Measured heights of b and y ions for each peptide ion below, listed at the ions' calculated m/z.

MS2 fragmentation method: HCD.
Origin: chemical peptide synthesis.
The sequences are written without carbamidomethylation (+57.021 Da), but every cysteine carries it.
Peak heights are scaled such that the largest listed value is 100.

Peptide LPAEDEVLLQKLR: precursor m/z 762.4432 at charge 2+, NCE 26
175.119,6 y1
211.144,8 b2
282.181,4 b3
288.203,5 y2
411.224,5 b4
416.298,6 y3
526.251,6 b5
544.357,11 y4
621.856,5 y10++
655.293,5 b6
657.375,6 y11++
657.441,8 y5
705.901,100 y12++
770.525,19 y6
867.446,5 b8
869.593,10 y7
998.636,9 y8
1113.663,14 y9
1236.683,2 b11
1242.705,7 y10
1313.742,16 y11
1349.767,2 b12
1410.795,2 y12

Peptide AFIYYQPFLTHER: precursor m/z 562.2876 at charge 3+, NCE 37
175.119,11 y1
219.113,34 b2
304.162,4 y2
332.197,5 b3
401.714,3 y6++
441.220,10 y3
450.240,15 y7++
542.268,22 y4
655.352,16 y5
802.421,13 y6
899.473,100 y7
1027.532,9 y8
1190.595,8 y9
1353.659,1 y10

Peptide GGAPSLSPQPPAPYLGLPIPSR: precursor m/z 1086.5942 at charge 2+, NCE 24
175.119,2 y1
283.140,1 b4
359.204,31 y3
370.172,3 b5
483.256,13 b6
569.341,31 y5
570.288,45 b7
667.341,2 b8
682.425,2 y6
689.398,47 y13++
739.446,12 y7
795.400,45 b9
801.954,32 y15++
845.470,27 y16++
852.530,3 y8
892.452,4 b10
902.012,2 y17++
994.054,51 y19++
1015.594,2 y9
1029.573,6 y20++
1060.542,13 b12
1112.646,25 y10
1280.736,12 y12
1377.789,100 y13
1433.742,4 b15
1505.848,5 y14
1602.900,91 y15
1689.932,22 y16
1813.985,10 b19
1890.048,1 y18

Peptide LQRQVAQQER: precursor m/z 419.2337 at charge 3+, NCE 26
175.119,17 y1
242.150,7 b2
263.658,12 b4++
280.643,2 y4++
304.162,16 y2
313.193,15 b5++
316.162,3 y5++
348.711,10 b6++
412.741,3 b7++
432.220,50 y3
507.776,68 y8++
526.310,18 b4
560.279,97 y4
571.805,100 y9++
625.378,18 b5
631.316,60 y5
696.415,18 b6
730.384,4 y6

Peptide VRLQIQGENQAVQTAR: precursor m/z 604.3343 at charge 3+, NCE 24
175.119,7 y1
238.135,5 y4++
246.156,8 y2
249.163,3 b4++
256.177,7 b2
287.669,10 y5++
305.705,5 b5++
323.188,3 y6++
347.204,24 y3
369.261,3 b3
369.735,12 b6++
387.217,6 y7++
398.245,7 b7++
444.238,12 y8++
462.767,13 b8++
475.262,75 y4
497.319,26 b4
508.760,2 y9++
519.788,16 b9++
537.270,5 y10++
574.331,100 y5
583.817,75 b10++
601.300,9 y11++
610.404,40 b5
619.336,61 b11++
645.368,97 y6
657.842,5 y12++
668.870,12 b12++
732.900,3 b13++
738.462,40 b6
773.426,23 y7
778.413,2 y14++
783.423,3 b14++
795.484,11 b7
887.469,22 y8
924.526,31 b8
1016.512,2 y9
1038.569,11 b9
1073.533,16 y10
1166.628,3 b10
1237.665,6 b11
1336.733,2 b12

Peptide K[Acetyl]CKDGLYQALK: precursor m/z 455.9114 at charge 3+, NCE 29
147.113,34 y1
230.150,1 y4++
260.197,19 y2
287.636,6 b4++
311.682,17 y5++
316.147,10 b5++
331.143,16 b2
331.234,33 y3
368.224,2 y6++
372.689,7 b6++
454.221,5 b7++
459.238,2 b3
459.293,35 y4
518.250,8 b8++
518.295,4 y9++
553.769,6 b9++
574.265,10 b4
598.311,20 y10++
622.356,100 y5
631.287,35 b5
735.440,5 y6
744.371,39 b6
792.461,6 y7
1106.530,2 b9

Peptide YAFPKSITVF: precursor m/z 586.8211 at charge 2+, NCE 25
166.086,100 y1
235.108,39 b2
265.155,20 y2
382.176,11 b3
454.747,7 b8++
469.771,11 y8++
791.466,41 y7
807.440,9 b7
908.488,60 b8
938.535,24 y8
1007.556,45 b9
1009.572,6 y9

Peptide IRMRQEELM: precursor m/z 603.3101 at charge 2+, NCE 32
150.058,46 y1
263.142,33 y2
270.192,11 b2
407.721,41 b6++
472.243,100 b7++
528.785,38 b8++
546.768,10 y8++
557.334,13 b4
936.428,46 y7

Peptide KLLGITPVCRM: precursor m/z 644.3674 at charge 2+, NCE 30
242.186,20 b2
306.159,2 y2
355.270,21 b3
412.292,7 b4
466.190,3 y3
523.778,2 y9++
525.376,22 b5
565.258,2 y4
569.842,4 b10++
626.424,10 b6
662.311,56 y5
763.359,65 y6
822.545,2 b8
876.443,18 y7
933.464,87 y8
1046.549,100 y9
1159.633,36 y10

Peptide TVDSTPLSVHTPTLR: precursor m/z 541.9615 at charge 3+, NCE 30
175.119,11 y1
201.123,36 b2
316.150,8 b3
362.709,5 y6++
455.759,7 y8++
486.303,22 y4
512.301,2 y9++
560.827,100 y10++
587.351,17 y5
611.351,15 y11++
654.867,17 y12++
712.381,92 y13++
724.410,39 y6
761.915,7 y14++
823.478,13 y7
910.510,26 y8
1023.595,5 y9
1120.647,21 y10

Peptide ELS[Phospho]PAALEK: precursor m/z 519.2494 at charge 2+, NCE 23
147.113,30 y1
243.134,34 b2
276.155,40 y2
314.687,13 y6++
389.239,74 y3
398.186,14 y7++
410.132,14 b3
454.728,11 y8++
460.277,49 y4
531.314,23 y5
628.366,100 y6
649.259,2 b6
795.365,62 y7